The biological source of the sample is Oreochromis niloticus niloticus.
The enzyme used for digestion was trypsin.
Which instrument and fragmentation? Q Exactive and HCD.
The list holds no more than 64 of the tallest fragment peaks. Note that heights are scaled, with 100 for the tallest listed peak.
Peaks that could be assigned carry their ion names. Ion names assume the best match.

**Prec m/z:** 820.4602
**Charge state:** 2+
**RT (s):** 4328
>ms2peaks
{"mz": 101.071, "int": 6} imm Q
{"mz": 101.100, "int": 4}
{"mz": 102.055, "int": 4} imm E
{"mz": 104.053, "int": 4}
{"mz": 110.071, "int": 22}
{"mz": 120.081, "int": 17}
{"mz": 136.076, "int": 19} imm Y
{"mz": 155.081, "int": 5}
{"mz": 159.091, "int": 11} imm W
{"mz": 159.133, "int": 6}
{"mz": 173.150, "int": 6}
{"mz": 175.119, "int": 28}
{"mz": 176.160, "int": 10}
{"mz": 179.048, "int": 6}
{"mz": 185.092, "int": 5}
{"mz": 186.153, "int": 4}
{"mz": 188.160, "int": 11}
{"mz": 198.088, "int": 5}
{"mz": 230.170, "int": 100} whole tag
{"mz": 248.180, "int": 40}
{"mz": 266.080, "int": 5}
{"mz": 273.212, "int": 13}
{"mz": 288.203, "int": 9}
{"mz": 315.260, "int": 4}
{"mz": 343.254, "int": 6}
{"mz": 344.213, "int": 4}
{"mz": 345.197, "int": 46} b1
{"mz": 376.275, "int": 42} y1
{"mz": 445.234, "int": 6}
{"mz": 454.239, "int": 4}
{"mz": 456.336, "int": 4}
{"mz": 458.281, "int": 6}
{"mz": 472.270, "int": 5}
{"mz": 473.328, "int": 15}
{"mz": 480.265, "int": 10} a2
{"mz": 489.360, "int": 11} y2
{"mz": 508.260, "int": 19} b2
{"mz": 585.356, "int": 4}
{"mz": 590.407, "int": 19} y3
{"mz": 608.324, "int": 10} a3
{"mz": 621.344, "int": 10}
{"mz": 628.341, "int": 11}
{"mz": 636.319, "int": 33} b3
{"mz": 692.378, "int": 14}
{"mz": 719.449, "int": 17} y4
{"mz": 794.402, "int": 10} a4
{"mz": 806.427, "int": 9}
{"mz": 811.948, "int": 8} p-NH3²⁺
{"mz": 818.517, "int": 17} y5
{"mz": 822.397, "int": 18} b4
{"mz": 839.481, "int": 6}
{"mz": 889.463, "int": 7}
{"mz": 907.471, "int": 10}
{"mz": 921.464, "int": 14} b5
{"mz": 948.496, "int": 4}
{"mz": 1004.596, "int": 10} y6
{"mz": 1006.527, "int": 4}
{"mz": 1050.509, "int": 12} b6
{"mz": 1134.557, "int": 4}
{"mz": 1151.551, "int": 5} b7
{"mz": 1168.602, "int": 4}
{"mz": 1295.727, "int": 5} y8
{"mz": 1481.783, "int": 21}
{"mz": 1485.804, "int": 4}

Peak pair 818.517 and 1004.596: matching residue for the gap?
gap=186.079; residue=tryptophan (W); residue mass=186.079

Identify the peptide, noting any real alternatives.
{"(tmt)-DYQWVETLK(tmt)": 0.99}

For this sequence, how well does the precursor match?
Since the calculated m/z is 820.4584, the error works out to +2.2 ppm.

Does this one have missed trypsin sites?
The peptide contains none.

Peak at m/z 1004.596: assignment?
m/z 1004.596 represents y6, namely the last 6 residues (WVETLK), charge 1+.